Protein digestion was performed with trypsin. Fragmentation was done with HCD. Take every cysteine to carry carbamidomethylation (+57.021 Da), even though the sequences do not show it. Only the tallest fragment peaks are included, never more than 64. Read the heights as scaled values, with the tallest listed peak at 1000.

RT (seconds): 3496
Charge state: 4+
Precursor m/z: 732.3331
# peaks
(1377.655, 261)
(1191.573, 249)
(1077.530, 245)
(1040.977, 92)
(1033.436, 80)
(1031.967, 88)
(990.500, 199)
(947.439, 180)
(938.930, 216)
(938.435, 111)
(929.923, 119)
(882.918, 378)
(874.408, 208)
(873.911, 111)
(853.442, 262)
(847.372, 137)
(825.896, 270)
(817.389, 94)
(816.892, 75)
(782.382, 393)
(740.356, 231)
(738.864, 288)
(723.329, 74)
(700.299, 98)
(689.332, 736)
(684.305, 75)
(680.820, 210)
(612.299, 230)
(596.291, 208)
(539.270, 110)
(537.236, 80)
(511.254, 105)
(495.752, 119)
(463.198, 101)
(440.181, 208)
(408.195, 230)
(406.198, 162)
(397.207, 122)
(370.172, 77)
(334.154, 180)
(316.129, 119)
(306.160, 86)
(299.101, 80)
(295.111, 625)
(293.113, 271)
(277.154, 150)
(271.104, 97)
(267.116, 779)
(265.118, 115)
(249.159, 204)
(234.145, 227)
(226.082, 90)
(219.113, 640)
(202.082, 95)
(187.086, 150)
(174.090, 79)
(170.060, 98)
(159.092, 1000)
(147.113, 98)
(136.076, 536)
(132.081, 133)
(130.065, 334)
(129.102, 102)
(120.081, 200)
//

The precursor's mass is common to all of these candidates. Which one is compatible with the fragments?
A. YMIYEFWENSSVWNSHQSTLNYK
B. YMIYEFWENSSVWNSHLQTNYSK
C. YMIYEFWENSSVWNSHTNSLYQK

Chosen: B (YMIYEFWENSSVWNSHLQTNYSK).

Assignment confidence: 99%
Labelled peaks: 120.081 (immonium F), 129.102 (y1-H2O), 136.076 (immonium Y), 147.113 (y1), 159.092 (immonium W), 202.082 (int. NS), 234.145 (y2), 249.159 (int. IY-CO), 265.118 (int. YE-CO), 267.116 (a2), 277.154 (int. IY), 293.113 (int. YE), 295.111 (b2), 306.160 (int. FW-CO), 316.129 (int. WE), 334.154 (int. FW), 397.207 (y3), 406.198 (int. IYE), 408.195 (b3), 440.181 (int. YEF), 463.198 (int. EFW), 495.752 (y8++), 511.254 (y4), 537.236 (int. MIYE), 539.270 (y9++), 596.291 (y10++), 612.299 (y5), 680.820 (y11-NH3++), 689.332 (y11++), 700.299 (b5), 723.329 (y6-NH3), 738.864 (y12++), 740.356 (y6), 782.382 (y13++), 816.892 (y14-H2O++), 817.389 (y14-NH3++), 825.896 (y14++), 847.372 (b6), 853.442 (y7), 873.911 (y15-H2O++), 874.408 (y15-NH3++), 882.918 (y15++), 938.435 (y16-H2O++), 938.930 (y16-NH3++), 947.439 (y16++), 990.500 (y8), 1031.967 (y17-NH3++), 1077.530 (y9), 1191.573 (y10), 1377.655 (y11)